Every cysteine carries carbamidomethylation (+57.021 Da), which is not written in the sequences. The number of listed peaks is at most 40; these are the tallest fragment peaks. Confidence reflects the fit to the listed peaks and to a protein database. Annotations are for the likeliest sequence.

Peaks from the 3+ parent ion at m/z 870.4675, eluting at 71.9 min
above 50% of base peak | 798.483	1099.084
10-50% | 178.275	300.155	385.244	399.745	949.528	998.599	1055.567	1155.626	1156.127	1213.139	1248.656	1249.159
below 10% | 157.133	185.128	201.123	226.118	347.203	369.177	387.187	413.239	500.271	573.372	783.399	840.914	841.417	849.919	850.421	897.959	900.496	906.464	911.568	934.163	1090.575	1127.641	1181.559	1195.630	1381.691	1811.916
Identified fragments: {"a2+": 157.133, "b2+": 185.128, "int. IS": 201.123, "int. PQ": 226.118, "b3+": 300.155, "y3+": 347.203, "a4+": 385.244, "int. ADIS": 387.187, "y7++": 399.745, "b4+": 413.239, "b5+": 500.271, "y5+": 573.372, "y7+": 798.483, "b15-H2O++": 840.914, "b15-H2O++ iso1": 841.417, "b15++": 849.919, "b15++ iso1": 850.421, "b16++": 906.464, "y8+": 911.568, "y16++": 949.528, "y9+": 998.599, "y18++": 1055.567, "y19-NH3++": 1090.575, "y19++": 1099.084, "y10+": 1127.641, "y20++": 1155.626, "y20++ iso1": 1156.127, "b11+": 1195.630, "y21++": 1213.139, "y22++": 1248.656, "y22++ iso1": 1249.159, "b16+": 1811.916}
Proposed peptide: IADISPDVRVEWTESIPQIIATR - 0.99
Elemental formula: C116H189N31O37
Monoisotopic mass: 2608.3861 Da
Precursor error: -2.1 ppm
Matched intensity: 87%
Bond coverage: 13 of 22
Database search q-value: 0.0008
Organism: Saccharomyces cerevisiae
Order not shown by the fragments: P6-D7, V8-E11, W12-T13, P17-Q18, A21-R23

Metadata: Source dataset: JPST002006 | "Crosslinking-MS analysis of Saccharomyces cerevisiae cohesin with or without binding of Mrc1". The sample was sourced from Saccharomyces cerevisiae. Recorded for this sample: material: purified proteins (cohesin, Tof1-Csm3, Chl1); treatment: with Mrc1; extract: size exclusion chromatography crosslink enrichment; fraction: SEC fraction 7. The proteins were cleaved with trypsin. MS used: Orbitrap Fusion Lumos.